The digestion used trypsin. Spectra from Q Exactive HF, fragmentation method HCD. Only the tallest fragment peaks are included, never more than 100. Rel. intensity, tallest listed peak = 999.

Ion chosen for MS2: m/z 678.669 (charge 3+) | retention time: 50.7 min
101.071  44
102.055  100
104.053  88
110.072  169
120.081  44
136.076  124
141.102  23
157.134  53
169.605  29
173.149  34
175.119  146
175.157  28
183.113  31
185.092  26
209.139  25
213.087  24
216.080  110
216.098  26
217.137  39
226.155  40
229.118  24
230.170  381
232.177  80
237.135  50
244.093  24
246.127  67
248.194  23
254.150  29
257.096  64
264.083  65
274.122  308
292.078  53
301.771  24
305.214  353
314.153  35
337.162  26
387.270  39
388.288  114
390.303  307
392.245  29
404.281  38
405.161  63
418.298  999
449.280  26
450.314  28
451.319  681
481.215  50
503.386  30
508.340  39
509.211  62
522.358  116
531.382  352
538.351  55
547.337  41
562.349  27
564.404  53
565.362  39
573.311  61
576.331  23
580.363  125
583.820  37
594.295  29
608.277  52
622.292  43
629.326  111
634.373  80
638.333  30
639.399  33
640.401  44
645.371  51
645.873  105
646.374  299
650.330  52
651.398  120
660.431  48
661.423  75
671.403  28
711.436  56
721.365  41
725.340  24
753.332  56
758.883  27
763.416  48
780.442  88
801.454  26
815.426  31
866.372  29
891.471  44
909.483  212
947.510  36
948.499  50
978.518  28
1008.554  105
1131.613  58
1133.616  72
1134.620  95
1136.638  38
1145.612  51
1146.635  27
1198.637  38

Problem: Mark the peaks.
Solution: 451.319 is y_1, 580.363 is y_2, 651.398 is y_3, 780.442 is y_4, 909.483 is y_5, 1008.554 is y_6, 1145.612 is y_7, 573.311 is y_7 2+, 758.883 is y_11 2+, 815.426 is y_12 2+, 274.122 is b_2, 405.161 is b_3, 562.349 is y_2-H2O, 634.373 is y_3-NH3, 763.416 is y_4-NH3, 891.471 is y_5-H2O, 721.365 is y_10-H2O 2+, 246.127 is a_2, 244.093 is internal-GDA, 337.162 is internal-AQH, 101.071 is Q immonium, 102.055 is E immonium, 104.053 is M immonium, 110.072 is H immonium, 305.214 is whole tag

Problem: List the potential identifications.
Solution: IC(+57.02)MLGDAQHVEEAEK(+304.21)
Estimated confidence: almost certain, 99%
Alternatives: -